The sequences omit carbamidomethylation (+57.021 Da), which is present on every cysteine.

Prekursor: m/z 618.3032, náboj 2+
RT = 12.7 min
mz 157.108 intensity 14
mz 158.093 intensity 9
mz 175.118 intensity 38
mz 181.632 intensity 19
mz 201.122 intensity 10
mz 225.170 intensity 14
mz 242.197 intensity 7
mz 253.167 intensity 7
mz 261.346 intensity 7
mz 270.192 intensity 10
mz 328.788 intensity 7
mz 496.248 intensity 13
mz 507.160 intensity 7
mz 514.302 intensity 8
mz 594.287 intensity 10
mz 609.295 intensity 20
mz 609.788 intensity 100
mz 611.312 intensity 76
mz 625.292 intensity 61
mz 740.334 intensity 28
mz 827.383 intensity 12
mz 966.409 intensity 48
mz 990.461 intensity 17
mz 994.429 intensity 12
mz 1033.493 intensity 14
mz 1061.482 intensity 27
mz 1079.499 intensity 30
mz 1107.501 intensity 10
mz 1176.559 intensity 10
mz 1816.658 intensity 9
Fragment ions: y1 at 175.118, y4 at 496.248, y5 at 625.292, y8 at 966.409, y9 at 1079.499, b2 at 270.192, b5 at 611.312, b7 at 827.383, b8 at 990.461, b9 at 1061.482, y1-H2O at 157.108, y1-NH3 at 158.093, b2-NH3 at 253.167, b5-NH3 at 594.287, a2 at 242.197, a9 at 1033.493, precursor-H2O++ at 609.295, precursor-NH3++ at 609.788
Possible sequences:
- RLPEDESYAR | 0.99
PTMs: none
Molecular formula: C52H82N16O19
Calculated mass: 1234.5942 Da
Precursor error: -1.9 ppm
Share of listed intensity explained: 78%
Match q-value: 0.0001

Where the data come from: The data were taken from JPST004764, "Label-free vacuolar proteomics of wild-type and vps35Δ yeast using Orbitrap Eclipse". Sampled organism(s): Saccharomyces cerevisiae. The sample: strain: BY4741; material: isolated vacuoles; genotype: vps35 deletion; time: stationary phase. Peptides were generated by digestion with trypsin. Fragment spectra were generated by HCD and measured on Orbitrap Eclipse.